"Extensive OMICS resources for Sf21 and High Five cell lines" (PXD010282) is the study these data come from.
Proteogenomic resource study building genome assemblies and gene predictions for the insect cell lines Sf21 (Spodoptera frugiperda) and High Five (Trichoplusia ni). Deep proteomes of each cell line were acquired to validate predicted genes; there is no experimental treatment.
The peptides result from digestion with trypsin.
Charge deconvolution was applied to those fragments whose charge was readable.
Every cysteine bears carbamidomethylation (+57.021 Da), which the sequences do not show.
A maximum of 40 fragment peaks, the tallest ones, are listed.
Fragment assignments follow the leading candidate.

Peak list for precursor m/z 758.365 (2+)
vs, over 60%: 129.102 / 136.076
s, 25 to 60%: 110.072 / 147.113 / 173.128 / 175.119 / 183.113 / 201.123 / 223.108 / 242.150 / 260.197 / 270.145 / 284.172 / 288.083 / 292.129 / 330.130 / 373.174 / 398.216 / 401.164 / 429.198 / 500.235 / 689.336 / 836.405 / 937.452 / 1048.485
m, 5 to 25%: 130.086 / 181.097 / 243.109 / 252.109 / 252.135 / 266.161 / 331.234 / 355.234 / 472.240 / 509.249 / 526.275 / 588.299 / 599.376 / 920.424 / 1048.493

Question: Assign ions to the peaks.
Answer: 147.113 (y1 +K), 284.172 (y2 +H), 398.216 (y3 +N), 526.275 (y4 +Q), 689.336 (y5 +Y), 836.405 (y6 +F), 937.452 (y7 +T), 201.123 (b2 +LS), 129.102 (y1-H2O), 130.086 (y1-NH3), 266.161 (y2-H2O), 509.249 (y4-NH3), 920.424 (y7-NH3), 1048.485 (y8-NH3), 183.113 (b2-H2O), 270.145 (b3-H2O), 173.128 (a2), 243.109 (QN internal), 252.109 (NH internal), 292.129 (YQ internal), 110.072 (immonium H), 136.076 (immonium Y)

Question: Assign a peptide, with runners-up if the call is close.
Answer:
- LSSYQTFYQNHK, 0.99

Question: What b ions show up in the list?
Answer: b2.

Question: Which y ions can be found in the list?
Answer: y1, y2, y3, y4, y5, y6 and y7.

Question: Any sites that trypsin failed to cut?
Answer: Count: 0.

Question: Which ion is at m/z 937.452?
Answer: Assignment for m/z 937.452: y7, i.e. the last 7 residues (TFYQNHK), charge 1+.